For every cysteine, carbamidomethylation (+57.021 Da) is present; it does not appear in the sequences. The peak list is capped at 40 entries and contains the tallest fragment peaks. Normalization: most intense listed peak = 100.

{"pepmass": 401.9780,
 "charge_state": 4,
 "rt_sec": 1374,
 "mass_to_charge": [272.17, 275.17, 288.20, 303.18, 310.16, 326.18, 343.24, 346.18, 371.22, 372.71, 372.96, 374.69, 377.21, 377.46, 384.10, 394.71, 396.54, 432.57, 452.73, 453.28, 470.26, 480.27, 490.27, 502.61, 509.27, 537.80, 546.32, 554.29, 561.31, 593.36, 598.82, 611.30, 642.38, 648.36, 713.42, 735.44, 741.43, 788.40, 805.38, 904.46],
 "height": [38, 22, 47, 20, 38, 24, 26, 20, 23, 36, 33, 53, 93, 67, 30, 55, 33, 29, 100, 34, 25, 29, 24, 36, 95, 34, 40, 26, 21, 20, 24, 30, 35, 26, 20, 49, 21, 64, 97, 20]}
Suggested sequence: VPLVGHTIPHEVLGH
Assignment confidence: very high, 99%
Modified residues: none | Formula: C74H117N21O19 | Precursor error: -0.4 ppm | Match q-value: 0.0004 | Precursor neutral mass: 1603.883 Da
Interpreted peaks: y3 (326.18) | y5 (554.29) | y6^2 (346.18) | y7 (788.40) | y7^2 (394.71) | y11^2 (598.82) | y12^3 (432.57) | y13^3 (470.26) | y14^3 (502.61) | y14^4 (377.21) | y14^4+i (377.46)

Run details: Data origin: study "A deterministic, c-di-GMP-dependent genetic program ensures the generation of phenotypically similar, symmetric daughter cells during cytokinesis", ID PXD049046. The sample under study is from Myxococcus xanthus. Experimental condition: material: cells; treatment: biotin 100 µM and cephalexin 35 µg/ml; time: 4 h; medium: 1% CTT liquid medium; extract: streptavidin enrichment of biotinylated proteins, on-bead tryptic digest. Enzymatic digestion was performed using trypsin. Mass spectrometer Orbitrap Exploris 480, fragmentation HCD.